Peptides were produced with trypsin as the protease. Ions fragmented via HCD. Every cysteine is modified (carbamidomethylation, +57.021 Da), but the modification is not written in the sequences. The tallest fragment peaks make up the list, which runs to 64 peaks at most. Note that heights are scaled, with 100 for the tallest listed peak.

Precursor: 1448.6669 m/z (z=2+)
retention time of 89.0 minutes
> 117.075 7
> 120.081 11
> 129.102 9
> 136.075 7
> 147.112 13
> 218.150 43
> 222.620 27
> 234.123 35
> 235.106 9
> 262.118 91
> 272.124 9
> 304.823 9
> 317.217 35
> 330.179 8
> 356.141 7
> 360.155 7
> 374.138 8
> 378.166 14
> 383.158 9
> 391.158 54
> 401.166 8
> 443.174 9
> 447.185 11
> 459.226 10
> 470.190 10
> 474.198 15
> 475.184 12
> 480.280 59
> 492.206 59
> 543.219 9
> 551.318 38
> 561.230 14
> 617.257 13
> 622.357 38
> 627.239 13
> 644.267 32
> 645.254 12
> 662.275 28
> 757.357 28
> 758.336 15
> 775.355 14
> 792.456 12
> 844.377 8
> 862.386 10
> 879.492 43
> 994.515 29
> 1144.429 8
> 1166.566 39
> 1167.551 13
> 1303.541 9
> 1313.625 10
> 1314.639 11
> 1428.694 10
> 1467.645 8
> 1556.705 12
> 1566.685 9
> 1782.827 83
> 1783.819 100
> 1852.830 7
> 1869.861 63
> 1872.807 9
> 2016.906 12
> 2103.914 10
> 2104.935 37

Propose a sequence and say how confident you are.
NFETSTLSFSPEENFGDDSGLAAYVAK [firm, 99%]

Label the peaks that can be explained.
- 120.08: Imm-F
- 129.10: y1-H2O
- 136.08: Imm-Y
- 147.11: y1
- 218.15: y2
- 234.12: a2
- 235.11: SF internal
- 262.12: b2
- 317.22: y3
- 356.14: PEE internal
- 360.16: FET-H2O internal
- 374.14: b3-NH3
- 378.17: FET internal
- 391.16: b3
- 443.17: SPEE internal
- 474.20: b4-H2O
- 475.18: b4-NH3
- 480.28: y4
- 492.21: b4
- 551.32: y5
- 561.23: b5-H2O
- 617.26: PEENF internal
- 622.36: y6
- 662.28: b6-H2O
- 775.36: b7-H2O
- 792.46: y8
- 862.39: b8-H2O
- 879.49: y9
- 994.52: y10
- 1166.57: y12
- 1313.63: y13
- 1314.64: y13+i
- 1556.71: y15
- 1782.83: y17
- 1783.82: y17+i
- 1852.83: y18-NH3
- 1869.86: y18
- 2016.91: y19
- 2103.91: y20

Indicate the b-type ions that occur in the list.
b2, b3 and b4.

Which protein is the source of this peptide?
2-Hydroxyacid oxidase 1 (HAO1, Q9UJM8), residues 185 to 211.